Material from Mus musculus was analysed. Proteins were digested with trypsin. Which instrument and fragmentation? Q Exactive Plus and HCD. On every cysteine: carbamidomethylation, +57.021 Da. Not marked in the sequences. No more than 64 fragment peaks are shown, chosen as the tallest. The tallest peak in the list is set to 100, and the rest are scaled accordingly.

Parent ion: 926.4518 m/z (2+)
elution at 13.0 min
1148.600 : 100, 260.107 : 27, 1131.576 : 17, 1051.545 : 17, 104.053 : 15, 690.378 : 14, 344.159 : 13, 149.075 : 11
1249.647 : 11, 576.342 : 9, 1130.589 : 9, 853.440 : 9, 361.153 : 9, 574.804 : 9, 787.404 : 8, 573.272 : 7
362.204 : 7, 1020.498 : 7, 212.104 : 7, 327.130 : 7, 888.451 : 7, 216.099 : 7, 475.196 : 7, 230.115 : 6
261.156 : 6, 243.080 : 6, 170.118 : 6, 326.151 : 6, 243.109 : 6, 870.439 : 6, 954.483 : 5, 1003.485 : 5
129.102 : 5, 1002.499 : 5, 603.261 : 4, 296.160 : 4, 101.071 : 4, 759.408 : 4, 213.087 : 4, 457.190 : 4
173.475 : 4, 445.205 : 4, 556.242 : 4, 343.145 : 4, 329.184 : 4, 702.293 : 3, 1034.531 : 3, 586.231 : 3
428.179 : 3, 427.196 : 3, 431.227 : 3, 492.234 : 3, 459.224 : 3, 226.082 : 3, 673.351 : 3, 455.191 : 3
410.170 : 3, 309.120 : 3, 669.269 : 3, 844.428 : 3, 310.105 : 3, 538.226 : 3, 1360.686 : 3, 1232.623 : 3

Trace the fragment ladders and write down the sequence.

Neutral precursor mass: 1850.889 Da, from m/z 926.4518 at charge 2+.

y ladder from the C-terminus, baseline water + proton = 19.018:
y2 261.156: +242.138 = a gap, perhaps E + L/I, or K + N
y3 362.204: +101.048 = T
y(n) 576.342: +214.138 = a gap, perhaps L/I + T
y(n) 690.378: +114.036 = N
y(n) 853.440: +163.062 = Y
y(n) 954.483: +101.043 = T
y(n) 1051.545: +97.062 = P
y(n) 1148.600: +97.055 = P
y(n) 1249.647: +101.047 = T
MH+ - last y ion: 602.25 = a gap, left open

b ladder as read from the N-terminus, with a proton (1.007) as the base:
b2 260.107: +259.100 = a gap, perhaps C(+57.02) + V, or M + Q
b3 361.153: +101.046 = T
b4 475.196: +114.043 = N
b5 603.261: +128.065 = Q

That gives <gap 259.100>TNQTPPTYN<gap 214.138>T<gap 242.138>; these steps do not settle the rest.

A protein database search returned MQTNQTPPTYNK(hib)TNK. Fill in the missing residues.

MQ weighs 259.099, for the gap of 259.100.
K(hib) weighs 214.132, for the gap of 214.138.
NK weighs 242.138, for the gap of 242.138.
Total: 1850.883 Da calculated, 1850.889 Da from the precursor.

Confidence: good, 90%
Annotated peaks: y2 = 261.156, y3 = 362.204, y4 = 576.342, y5 = 690.378, y6 = 853.440, y7 = 954.483, y8 = 1051.545, y9 = 1148.600, y9++ = 574.804, y10 = 1249.647, b2 = 260.107, b3 = 361.153, b4 = 475.196, b5 = 603.261, y1-H2O = 129.102, y5-NH3 = 673.351, y8-NH3 = 1034.531, y9-H2O = 1130.589, y9-NH3 = 1131.576, y10-NH3 = 1232.623, y11-NH3 = 1360.686, b2-NH3 = 243.080, b3-H2O = 343.145, b4-H2O = 457.190, b5-NH3 = 586.231, int. QT-H2O = 212.104, int. TN = 216.099, int. QT = 230.115, int. NQ = 243.109, int. TPP = 296.160, int. NK(hib) = 329.184, int. QTN = 344.159, int. TNQT = 445.205, int. PPTY = 459.224, int. PPTYN = 573.272, int. PPTYNK(hib) = 787.404, immonium Q = 101.071, immonium M = 104.053